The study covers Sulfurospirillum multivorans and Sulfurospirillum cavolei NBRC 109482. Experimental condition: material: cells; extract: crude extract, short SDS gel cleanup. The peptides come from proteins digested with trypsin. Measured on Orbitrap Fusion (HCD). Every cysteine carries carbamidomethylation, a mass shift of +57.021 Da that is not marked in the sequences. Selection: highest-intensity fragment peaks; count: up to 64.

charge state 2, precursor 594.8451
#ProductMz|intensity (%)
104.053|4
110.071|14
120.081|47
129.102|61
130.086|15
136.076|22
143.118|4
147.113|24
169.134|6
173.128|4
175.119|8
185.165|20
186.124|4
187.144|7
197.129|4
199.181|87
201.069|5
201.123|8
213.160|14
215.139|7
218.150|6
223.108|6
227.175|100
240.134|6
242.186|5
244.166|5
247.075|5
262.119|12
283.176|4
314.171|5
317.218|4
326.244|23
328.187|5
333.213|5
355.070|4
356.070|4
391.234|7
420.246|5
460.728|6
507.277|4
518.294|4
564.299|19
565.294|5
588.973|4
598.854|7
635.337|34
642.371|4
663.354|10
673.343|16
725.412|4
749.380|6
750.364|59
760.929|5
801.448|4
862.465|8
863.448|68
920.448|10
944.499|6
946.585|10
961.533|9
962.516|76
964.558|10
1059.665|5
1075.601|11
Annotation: 147.113 (y_1), 333.213 (y_3), 420.246 (y_4), 507.277 (y_5), 564.299 (y_6), 635.337 (y_7), 750.364 (y_8), 863.448 (y_9), 962.516 (y_10), 1075.601 (y_11), 227.175 (b_2), 326.244 (b_3), 129.102 (y_1-H2O), 130.086 (y_1-NH3), 944.499 (y_10-H2O), 199.181 (a_2), 185.165 (internal LV-CO), 213.160 (internal LV), 328.187 (internal VLN[+0.9840])
Rank 1: ILVLN[+0.9840]AGSSSVK (99%)
Mods: deamidation on N5
Molecular formula: C52H93N13O18
Monoisotopic mass: 1187.6762 Da
Mass error: -0.4 ppm
Backbone bonds with an ion: 10 of 11
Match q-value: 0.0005
Protein: Acetate kinase (ackA, A0AA86ALM5)
Organism: Sulfurospirillum multivorans
Observed mass: 1187.676 Da
Order taken from the database: S10-V11